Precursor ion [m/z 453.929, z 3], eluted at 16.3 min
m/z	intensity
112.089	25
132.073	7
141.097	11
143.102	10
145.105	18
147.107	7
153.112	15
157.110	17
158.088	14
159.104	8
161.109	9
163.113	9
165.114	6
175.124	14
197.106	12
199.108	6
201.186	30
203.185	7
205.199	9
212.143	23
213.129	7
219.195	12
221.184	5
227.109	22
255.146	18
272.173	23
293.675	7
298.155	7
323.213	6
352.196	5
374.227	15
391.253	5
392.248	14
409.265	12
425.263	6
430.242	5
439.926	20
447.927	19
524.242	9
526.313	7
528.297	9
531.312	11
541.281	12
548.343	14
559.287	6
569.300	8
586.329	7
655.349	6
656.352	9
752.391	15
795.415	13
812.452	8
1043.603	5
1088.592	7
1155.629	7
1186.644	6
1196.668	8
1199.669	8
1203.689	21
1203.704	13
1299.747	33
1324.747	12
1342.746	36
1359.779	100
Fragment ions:
ion	m/z
y1-H2O	157.110
y2-NH3	255.146
y2	272.173
y5++	293.675
b1	392.248
precursor-H2O+++	447.927
b2-NH3	531.312
b2	548.343
y7-NH3	795.415
y7	812.452
b7	1088.592
precursor	1359.779
Top hit: [iTRAQ8plex]-SRPETGRPR - toss-up

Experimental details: The origin of the sample is Homo sapiens. Conditions of this sample: strain: Calu-3; material: cells. Proteins were subjected to digestion with trypsin. Spectrometer: TripleTOF 5600.